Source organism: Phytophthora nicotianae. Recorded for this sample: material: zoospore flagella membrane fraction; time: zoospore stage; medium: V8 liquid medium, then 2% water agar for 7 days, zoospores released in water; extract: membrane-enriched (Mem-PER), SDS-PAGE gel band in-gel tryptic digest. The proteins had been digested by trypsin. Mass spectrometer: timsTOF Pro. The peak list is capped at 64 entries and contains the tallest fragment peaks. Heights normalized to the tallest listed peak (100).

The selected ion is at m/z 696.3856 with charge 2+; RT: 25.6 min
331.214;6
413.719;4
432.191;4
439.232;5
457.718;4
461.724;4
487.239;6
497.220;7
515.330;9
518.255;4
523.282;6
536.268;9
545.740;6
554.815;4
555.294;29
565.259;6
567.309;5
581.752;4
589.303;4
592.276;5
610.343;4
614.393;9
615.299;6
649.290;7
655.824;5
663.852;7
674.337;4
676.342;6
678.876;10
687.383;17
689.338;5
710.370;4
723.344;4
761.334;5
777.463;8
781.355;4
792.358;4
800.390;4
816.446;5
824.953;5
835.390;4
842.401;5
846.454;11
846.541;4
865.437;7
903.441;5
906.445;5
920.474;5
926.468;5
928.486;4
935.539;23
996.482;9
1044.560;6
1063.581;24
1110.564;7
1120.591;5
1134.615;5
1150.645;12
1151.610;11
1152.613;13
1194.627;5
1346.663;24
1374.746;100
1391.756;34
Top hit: QLSQGTYVLAVGR
Certainty: high
Molecular formula: C61H102N18O19; Calculated mass: 1390.7569 Da; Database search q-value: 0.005; Observed mass: 1390.757 Da; Residues the ladder does not order: Q1-S3, G5-T6, L9-A10, V11-R13
Peak identities:
331.214 → y3
439.232 → b4-H2O
515.330 → y5
567.309 → y11-NH3 2+
614.393 → y6
615.299 → b6
687.383 → p-H2O 2+
761.334 → b7-NH3
777.463 → y7
935.539 → y9
1063.581 → y10
1391.756 → p